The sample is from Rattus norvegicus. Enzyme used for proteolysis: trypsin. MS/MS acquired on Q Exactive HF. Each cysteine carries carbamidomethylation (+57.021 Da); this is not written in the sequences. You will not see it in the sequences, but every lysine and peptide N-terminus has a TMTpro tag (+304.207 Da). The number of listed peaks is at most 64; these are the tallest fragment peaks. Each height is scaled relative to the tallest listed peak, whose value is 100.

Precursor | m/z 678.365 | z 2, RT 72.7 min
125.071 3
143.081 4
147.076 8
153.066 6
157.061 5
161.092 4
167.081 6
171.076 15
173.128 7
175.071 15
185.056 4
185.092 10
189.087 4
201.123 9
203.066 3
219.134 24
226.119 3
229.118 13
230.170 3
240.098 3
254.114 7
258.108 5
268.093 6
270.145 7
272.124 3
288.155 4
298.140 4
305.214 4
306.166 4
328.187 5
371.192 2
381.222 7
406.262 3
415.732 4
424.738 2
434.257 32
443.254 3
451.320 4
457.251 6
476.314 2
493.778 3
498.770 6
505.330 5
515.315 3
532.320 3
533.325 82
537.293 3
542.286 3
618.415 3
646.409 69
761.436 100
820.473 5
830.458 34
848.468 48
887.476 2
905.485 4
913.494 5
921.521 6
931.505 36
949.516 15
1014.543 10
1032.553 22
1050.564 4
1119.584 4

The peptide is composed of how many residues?
It contains 10 residues.

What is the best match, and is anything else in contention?
EVLDSTTSSL (confidence 99%)

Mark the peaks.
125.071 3 ?
143.081 4 ?
147.076 8 int SS-28
153.066 6 ?
157.061 5 int SS-18
161.092 4 int ST-28
167.081 6 ?
171.076 15 int ST-18
173.128 7 ?
175.071 15 int SS
185.056 4 int DS-18
185.092 10 ?
189.087 4 int ST
201.123 9 y2-18
203.066 3 int DS
219.134 24 y2
226.119 3 ?
229.118 13 int LD
230.170 3 ?
240.098 3 ?
254.114 7 ?
258.108 5 ?
268.093 6 ?
270.145 7 ?
272.124 3 ?
288.155 4 y3-18
298.140 4 ?
305.214 4 cleaved tag
306.166 4 y3
328.187 5 int VLD
371.192 2 ?
381.222 7 ?
406.262 3 a1
415.732 4 ?
424.738 2 ?
434.257 32 b1
443.254 3 ?
451.320 4 ?
457.251 6 ?
476.314 2 ?
493.778 3 ?
498.770 6 ?
505.330 5 a2
515.315 3 b2-18
532.320 3 ?
533.325 82 b2
537.293 3 ?
542.286 3 ?
618.415 3 a3
646.409 69 b3
761.436 100 b4
820.473 5 a5
830.458 34 b5-18
848.468 48 b5
887.476 2 ?
905.485 4 ?
913.494 5 ?
921.521 6 a6
931.505 36 b6-18
949.516 15 b6
1014.543 10 ?
1032.553 22 b7-18
1050.564 4 b7
1119.584 4 b8-18

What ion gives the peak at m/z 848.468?
The m/z 848.468 peak is b5, meaning the first 5 residues (EVLDS), charge 1+.